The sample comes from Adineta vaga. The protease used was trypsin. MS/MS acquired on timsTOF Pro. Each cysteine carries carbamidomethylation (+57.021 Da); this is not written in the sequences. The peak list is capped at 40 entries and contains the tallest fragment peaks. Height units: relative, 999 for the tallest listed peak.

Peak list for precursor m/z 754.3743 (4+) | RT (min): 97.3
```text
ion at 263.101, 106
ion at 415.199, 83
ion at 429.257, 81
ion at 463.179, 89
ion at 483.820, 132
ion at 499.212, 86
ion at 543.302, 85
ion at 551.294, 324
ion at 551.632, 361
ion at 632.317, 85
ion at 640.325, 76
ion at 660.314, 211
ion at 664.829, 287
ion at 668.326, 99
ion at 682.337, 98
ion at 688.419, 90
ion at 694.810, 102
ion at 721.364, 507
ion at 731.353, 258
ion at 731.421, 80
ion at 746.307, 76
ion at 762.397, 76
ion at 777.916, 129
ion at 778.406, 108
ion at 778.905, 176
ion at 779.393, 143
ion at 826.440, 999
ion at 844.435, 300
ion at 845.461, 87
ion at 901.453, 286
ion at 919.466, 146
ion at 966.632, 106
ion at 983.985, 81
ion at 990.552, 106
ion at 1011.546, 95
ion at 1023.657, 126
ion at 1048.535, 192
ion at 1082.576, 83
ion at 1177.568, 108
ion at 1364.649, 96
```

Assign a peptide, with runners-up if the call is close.
DFIFHAIGFEGEPILDMAHIVQCLNK
Match probability: 99%

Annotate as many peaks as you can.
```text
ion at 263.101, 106 b2
ion at 415.199, 83 ?
ion at 429.257, 81 ?
ion at 463.179, 89 internal FEGE
ion at 483.820, 132 ?
ion at 499.212, 86 ?
ion at 543.302, 85 ?
ion at 551.294, 324 y14^3
ion at 551.632, 361 y14^3 M+1
ion at 632.317, 85 a5
ion at 640.325, 76 ?
ion at 660.314, 211 b5
ion at 664.829, 287 y11^2
ion at 668.326, 99 ?
ion at 682.337, 98 ?
ion at 688.419, 90 ?
ion at 694.810, 102 ?
ion at 721.364, 507 y12^2
ion at 731.353, 258 b6
ion at 731.421, 80 ?
ion at 746.307, 76 ?
ion at 762.397, 76 ?
ion at 777.916, 129 y13^2
ion at 778.406, 108 ?
ion at 778.905, 176 ?
ion at 779.393, 143 ?
ion at 826.440, 999 y14^2
ion at 844.435, 300 b7
ion at 845.461, 87 ?
ion at 901.453, 286 b8
ion at 919.466, 146 y16^2
ion at 966.632, 106 ?
ion at 983.985, 81 y17^2
ion at 990.552, 106 ?
ion at 1011.546, 95 y8
ion at 1023.657, 126 ?
ion at 1048.535, 192 b9
ion at 1082.576, 83 y9
ion at 1177.568, 108 b10
ion at 1364.649, 96 ?
```

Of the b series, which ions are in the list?
b2, b5, b6, b7, b8, b9 and b10.

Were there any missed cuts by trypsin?
The peptide contains none.

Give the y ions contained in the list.
y8, y9, y11, y12, y13, y14, y16 and y17.